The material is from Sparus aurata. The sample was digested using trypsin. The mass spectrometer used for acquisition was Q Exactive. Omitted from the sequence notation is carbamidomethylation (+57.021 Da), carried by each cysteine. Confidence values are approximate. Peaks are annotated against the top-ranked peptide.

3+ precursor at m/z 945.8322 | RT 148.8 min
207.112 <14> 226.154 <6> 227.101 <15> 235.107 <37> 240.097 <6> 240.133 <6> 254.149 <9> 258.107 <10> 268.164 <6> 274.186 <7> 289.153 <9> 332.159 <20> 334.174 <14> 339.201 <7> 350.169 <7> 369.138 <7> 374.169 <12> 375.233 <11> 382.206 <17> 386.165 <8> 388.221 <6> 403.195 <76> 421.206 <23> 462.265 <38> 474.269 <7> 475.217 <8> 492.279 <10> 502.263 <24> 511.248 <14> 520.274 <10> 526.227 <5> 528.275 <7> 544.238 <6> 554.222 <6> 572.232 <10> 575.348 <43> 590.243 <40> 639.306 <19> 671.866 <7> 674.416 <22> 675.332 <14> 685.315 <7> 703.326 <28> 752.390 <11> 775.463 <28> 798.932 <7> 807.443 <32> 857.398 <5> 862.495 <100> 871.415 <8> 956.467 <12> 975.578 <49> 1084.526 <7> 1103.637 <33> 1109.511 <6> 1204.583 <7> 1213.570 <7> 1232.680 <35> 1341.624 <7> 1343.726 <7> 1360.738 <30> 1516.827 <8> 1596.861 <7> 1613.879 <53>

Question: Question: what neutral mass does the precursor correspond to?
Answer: Subtract 1.00728 from the m/z and multiply the result by 3: 2834.475 Da.

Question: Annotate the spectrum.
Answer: 862.495 is y8, 403.195 is b4-H2O, 1613.879 is y15, 975.578 is y9, 575.348 is y5, 590.243 is int(PEFTD), 462.265 is y4, 235.107 is b2, 1232.680 is y11, 1103.637 is y10, 807.443 is y15^2, 1360.738 is y12, 775.463 is y7, 703.326 is int(PEFTDL), 502.263 is b5-H2O, 421.206 is b4, 674.416 is y6, 639.306 is int(PGVQEQ), 382.206 is int(PGVQ), 227.101 is int(PE), 334.174 is b3, 207.112 is a2, 511.248 is int(PGVQE), 374.169 is int(PEF), 375.233 is y3, 258.107 is int(QE), 520.274 is b5, 492.279 is a5, 254.149 is int(PGV), 1516.827 is y14, 475.217 is int(PEFT), 386.165 is int(QEQ), 1596.861 is y15-NH3, 671.866 is y12-H2O^2, 1204.583 is b11-H2O, 798.932 is y15-NH3^2, 274.186 is y2, 268.164 is int(LPG), 1109.511 is b10, 240.097 is int(QE-H2O)

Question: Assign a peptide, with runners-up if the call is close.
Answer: {"YAVSVPEFTDLPGVQEQLSTVLSTVR": "high"}

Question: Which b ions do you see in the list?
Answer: b2, b3, b4, b5 and b10.

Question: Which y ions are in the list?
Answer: y2, y3, y4, y5, y6, y7, y8, y9, y10, y11, y12, y14 and y15.

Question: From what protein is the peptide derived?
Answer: Collagen type VI alpha 3 chain (COL6A3, A0A671VCD1), residues 193 to 218.